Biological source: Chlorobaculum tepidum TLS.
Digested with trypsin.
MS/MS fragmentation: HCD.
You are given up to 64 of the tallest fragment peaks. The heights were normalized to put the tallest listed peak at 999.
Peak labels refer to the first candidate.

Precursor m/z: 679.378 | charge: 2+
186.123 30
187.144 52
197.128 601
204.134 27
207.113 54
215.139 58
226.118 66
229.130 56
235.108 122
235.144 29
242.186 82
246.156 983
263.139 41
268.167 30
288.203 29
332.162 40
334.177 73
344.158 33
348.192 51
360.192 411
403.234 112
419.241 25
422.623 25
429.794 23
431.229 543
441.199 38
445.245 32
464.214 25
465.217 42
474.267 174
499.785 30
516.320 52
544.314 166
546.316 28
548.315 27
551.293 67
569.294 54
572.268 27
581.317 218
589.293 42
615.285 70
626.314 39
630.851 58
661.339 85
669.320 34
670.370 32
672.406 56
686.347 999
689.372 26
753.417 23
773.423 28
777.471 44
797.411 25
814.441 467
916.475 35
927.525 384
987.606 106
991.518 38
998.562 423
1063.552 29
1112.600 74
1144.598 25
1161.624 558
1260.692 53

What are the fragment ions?
246.156 = y(2), 474.267 = y(4), 589.293 = y(5), 686.347 = y(6), 814.441 = y(7), 927.525 = y(8), 998.562 = y(9), 499.785 = y(9)^2, 1161.624 = y(10), 581.317 = y(10)^2, 1260.692 = y(11), 630.851 = y(11)^2, 197.128 = b(2), 360.192 = b(3), 431.229 = b(4), 544.314 = b(5), 672.406 = b(6), 1112.600 = b(10), 229.130 = y(2)-17, 344.158 = y(3)-17, 572.268 = y(5)-17, 669.320 = y(6)-17, 797.411 = y(7)-17, 1144.598 = y(10)-17, 403.234 = a(4), 516.320 = a(5), 670.370 = precursor-18^2, 207.113 = internal YA-28, 235.108 = internal YA, 235.144 = internal VY-28, 242.186 = internal LK, 263.139 = internal VY, 334.177 = internal VYA, 348.192 = internal YAL, 441.199 = internal PDLD

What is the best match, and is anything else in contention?
PVYALKPDLDAR
Posterior probability: 0.99
Other candidates: n/a

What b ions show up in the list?
b2, b3, b4, b5, b6 and b10.

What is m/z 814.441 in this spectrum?
m/z 814.441 = y(7); the last 7 residues (KPDLDAR), charge 1+.

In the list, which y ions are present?
y2, y4, y5, y6, y7, y8, y9, y10 and y11.